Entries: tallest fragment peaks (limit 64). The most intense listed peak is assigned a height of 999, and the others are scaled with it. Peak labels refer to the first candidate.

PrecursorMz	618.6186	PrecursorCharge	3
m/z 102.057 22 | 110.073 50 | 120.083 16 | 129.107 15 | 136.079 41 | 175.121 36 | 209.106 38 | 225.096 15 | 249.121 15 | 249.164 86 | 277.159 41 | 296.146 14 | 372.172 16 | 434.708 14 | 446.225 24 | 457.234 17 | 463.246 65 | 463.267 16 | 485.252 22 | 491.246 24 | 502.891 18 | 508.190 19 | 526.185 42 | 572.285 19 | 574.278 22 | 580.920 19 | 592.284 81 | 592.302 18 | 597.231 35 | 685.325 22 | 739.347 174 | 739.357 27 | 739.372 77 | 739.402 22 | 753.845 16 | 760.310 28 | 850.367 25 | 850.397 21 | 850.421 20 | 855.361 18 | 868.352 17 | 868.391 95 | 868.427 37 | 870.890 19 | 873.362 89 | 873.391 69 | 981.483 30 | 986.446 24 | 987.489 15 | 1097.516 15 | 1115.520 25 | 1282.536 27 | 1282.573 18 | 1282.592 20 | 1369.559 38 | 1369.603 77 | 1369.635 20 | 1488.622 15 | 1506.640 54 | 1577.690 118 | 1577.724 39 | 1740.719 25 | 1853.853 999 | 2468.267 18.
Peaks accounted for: immonium H 110.07, immonium F 120.08, y1 175.12, a2 249.16, b2 277.16, y6^2 434.71, y3-NH3 446.23, y3 463.25, b4 485.25, y7^2 491.25, y12^3 502.89, b5 572.29, y4-H2O 574.28, y4 592.28, y5 739.36, y12^2 753.85, y6-H2O 850.40, b8-H2O 855.36, y6 868.39, y14^2 870.89, b8 873.36, y7 981.48, b9 986.45, b10 1115.52, y10 1282.57, y11 1369.60, y12 1506.64, y13 1577.69, precursor 1853.85
Sequences that fit: {"IYAHSGEDIEFEC[Carbamidomethyl]KR": "99%"}
PTMs: carbamidomethylation on C13
Chemical formula: C80H120N22O27S
Theoretical neutral mass: 1852.8414 Da
Cleavages seen: 11 of 14
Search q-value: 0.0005
Organism: Mus musculus
Observed mass: 1852.834 Da
Stretches of unproven order: G6-D8, C13-K14

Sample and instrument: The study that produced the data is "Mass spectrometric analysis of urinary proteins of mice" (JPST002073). Taxon: Mus musculus. Mouse urinary proteins analysed by semiquantitative LC-MS/MS on a TripleTOF 5600. Conditions of this sample: material: urine. Digestion protease: trypsin. Analysis was carried out on TripleTOF 5600.